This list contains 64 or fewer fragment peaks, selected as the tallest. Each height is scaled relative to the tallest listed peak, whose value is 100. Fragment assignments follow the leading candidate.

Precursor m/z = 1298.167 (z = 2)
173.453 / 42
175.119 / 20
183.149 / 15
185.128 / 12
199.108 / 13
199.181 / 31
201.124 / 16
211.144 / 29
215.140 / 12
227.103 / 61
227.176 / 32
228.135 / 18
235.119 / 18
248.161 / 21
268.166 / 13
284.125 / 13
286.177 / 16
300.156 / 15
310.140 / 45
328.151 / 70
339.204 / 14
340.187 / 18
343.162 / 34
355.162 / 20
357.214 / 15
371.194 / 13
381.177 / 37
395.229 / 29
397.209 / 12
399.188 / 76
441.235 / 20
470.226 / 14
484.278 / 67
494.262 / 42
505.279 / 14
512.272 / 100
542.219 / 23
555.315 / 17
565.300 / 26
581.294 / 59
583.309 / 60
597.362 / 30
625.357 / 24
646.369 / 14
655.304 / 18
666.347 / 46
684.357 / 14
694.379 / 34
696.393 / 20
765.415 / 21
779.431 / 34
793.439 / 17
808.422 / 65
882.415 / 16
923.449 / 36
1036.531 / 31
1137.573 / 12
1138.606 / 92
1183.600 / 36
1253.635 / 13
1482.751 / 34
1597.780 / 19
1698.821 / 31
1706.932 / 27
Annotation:
248.16: y2 +TK
395.23: y3 +F
581.29: y5 +GE
694.38: y6 +L
808.42: y7 +N
923.45: y8 +D
1036.53: y9 +L
1183.60: y10 +F
211.14: b2 +IP
340.19: b3 +E
441.24: b4 +T
512.27: b5 +A
625.36: b6 +L
494.26: b5-H2O
183.15: a2
484.28: a5
597.36: a6
268.17: int. TAL-H2O
286.18: int. TAL
300.16: int. LGE
310.14: int. PET-H2O
328.15: int. PET
343.16: int. LDN
399.19: int. PETA
Hits: {"IPETALSTVTNGEVFLDNLGEFTK": 0.99}
Molecular formula: C116H183N27O40
Calculated monoisotopic mass: 2594.3116 Da
Bonds covered: 13 of 23
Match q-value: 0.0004
Source protein: DUF4037 domain-containing protein (EII28_03890, A0A3P1VU08)
Protein positions: 429-452
Protein's organism: Fusobacterium nucleatum
Measured neutral mass: 2594.319 Da

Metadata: Source organism: Fusobacterium nucleatum subsp. nucleatum ATCC 23726. Sample conditions: strain: ATCC 23726; material: cells; genome: NZ_CP028109.1. The enzyme used for digestion was trypsin. Spectra were recorded on Orbitrap Fusion using HCD fragmentation.